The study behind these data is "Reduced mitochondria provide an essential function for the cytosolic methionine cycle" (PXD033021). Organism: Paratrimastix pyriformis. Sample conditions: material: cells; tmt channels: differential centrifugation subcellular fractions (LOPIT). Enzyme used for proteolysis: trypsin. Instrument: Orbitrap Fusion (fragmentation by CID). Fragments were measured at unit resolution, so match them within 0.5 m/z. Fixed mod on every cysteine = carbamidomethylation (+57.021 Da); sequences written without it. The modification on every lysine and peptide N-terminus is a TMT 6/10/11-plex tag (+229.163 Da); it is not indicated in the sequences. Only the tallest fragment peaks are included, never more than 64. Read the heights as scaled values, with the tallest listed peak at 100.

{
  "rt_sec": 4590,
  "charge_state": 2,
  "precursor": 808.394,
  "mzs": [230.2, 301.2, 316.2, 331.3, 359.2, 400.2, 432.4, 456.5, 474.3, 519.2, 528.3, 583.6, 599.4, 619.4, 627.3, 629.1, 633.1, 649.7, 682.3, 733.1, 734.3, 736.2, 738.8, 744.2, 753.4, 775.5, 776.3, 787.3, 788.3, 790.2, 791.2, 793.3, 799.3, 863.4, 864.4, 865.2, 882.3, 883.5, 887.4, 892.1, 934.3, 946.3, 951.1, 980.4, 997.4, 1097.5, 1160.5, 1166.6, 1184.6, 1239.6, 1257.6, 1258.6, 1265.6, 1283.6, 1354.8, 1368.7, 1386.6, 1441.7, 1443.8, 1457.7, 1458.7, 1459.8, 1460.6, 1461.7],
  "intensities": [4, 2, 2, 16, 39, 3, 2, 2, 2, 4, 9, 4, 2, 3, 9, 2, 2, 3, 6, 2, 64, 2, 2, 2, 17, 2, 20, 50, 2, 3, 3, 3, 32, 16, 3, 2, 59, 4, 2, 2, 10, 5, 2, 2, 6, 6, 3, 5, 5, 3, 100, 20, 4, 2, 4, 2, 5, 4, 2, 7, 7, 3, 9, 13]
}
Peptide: EPYDEAYSVASR
Estimated confidence: very strong
Alternatives: none in contention
Modifications: only the fixed ones; Calculated monoisotopic mass: 1614.7729 Da; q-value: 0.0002; Protein: Regulator of MON1-CCZ1 complex N-terminal domain-containing protein (PAPYR_3464, A0ABQ8UPP9); Protein positions: 821-832; Taxon: Paratrimastix pyriformis
Peak annotations: 1257.6 (y11+), 734.3 (b4+), 882.3 (y8+), 359.2 (b1+), 799.3 (precursor-H2O++), 1258.6 (y11+ isotope), 753.4 (y7+), 331.3 (a1+), 863.4 (b5+), 934.3 (b6+), 1097.5 (b7+), 682.3 (y6+), 997.4 (y9+), 1166.6 (b8-H2O+), 1184.6 (b8+), 1265.6 (b9-H2O+), 519.2 (y5+), 1441.7 (b11+), 1239.6 (y11-H2O+), 619.4 (b3+), 1160.5 (y10+), 316.2 (y3-NH3+), 1283.6 (b9+), 980.4 (y9-NH3+)